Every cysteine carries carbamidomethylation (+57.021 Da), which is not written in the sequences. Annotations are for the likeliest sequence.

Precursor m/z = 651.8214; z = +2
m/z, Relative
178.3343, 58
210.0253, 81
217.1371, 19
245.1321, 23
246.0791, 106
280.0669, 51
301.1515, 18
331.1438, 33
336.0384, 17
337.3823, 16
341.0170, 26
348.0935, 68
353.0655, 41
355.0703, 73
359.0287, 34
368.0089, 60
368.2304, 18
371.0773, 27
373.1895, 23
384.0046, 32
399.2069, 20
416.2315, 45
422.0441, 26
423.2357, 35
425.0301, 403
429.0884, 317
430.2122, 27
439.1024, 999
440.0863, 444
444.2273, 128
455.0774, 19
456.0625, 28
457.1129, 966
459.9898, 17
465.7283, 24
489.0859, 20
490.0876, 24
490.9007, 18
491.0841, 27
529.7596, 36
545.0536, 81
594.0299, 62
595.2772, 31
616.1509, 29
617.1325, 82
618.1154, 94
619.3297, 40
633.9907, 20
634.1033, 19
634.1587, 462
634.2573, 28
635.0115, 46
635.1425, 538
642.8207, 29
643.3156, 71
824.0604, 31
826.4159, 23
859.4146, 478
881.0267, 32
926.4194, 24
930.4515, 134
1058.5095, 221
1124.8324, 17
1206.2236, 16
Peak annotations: [(859.41, "y7"), (430.21, "y7^2+"), (930.45, "y8"), (465.73, "y8^2+"), (1058.51, "y10"), (529.76, "y10^2+"), (595.28, "y11^2+"), (245.13, "b2"), (373.19, "b4"), (444.23, "b5"), (217.14, "a2"), (416.23, "a5"), (642.82, "parent-H2O^2+")]
Peptide call: IMGAAPISEEER, 90%
Calculated monoisotopic mass: 1301.6286 Da
Explained intensity: 17%
Cleavages seen: 4 of 11
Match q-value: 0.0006
Source protein: Chorismate synthase (aroC, P63613)
Residues: 87-98
Observed mass: 1301.628 Da

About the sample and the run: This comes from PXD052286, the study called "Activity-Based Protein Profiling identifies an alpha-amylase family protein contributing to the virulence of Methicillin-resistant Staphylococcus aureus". Organism(s): Staphylococcus aureus. Recorded for this sample: strain: USA300 JE2; material: cells; medium: tryptic soy agar with 100 mM MgCl2; time: 24 h growth; extract: streptavidin enrichment of probe-labelled proteins. Proteins were digested with trypsin. Fragmentation by CID; spectra measured on LTQ Orbitrap.